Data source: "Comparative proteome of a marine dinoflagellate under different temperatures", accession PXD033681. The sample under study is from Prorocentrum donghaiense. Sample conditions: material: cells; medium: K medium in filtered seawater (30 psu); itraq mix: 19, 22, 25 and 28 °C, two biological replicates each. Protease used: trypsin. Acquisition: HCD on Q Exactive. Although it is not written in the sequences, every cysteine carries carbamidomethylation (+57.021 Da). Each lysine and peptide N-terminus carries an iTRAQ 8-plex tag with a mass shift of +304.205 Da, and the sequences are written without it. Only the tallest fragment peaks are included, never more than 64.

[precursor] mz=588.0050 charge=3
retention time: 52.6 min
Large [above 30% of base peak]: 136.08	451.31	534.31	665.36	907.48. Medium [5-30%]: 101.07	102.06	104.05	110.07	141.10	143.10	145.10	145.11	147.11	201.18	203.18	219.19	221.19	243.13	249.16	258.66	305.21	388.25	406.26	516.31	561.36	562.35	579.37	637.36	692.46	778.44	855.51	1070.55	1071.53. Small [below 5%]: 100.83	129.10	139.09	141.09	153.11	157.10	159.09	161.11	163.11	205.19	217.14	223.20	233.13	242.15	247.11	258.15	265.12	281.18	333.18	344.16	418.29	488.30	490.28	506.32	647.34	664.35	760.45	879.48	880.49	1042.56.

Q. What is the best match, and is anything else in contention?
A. TQMLEYLQK 99%

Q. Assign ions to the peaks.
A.
y_1 +K	451.31
y_2 +Q	579.37
y_3 +L	692.46
y_4 +Y	855.51
b_1 +T	406.26
b_2 +Q	534.31
b_3 +M	665.36
b_4 +L	778.44
b_5 +E	907.48
b_6 +Y	1070.55
y_2-18	561.36
y_2-17	562.35
b_2-18	516.31
b_3-18	647.34
a_2	506.32
a_3	637.36
a_5	879.48
int. LQ	242.15
int. LE	243.13
immonium Q	101.07
immonium E	102.06
immonium M	104.05
immonium Y	136.08
a_5 isotope	880.49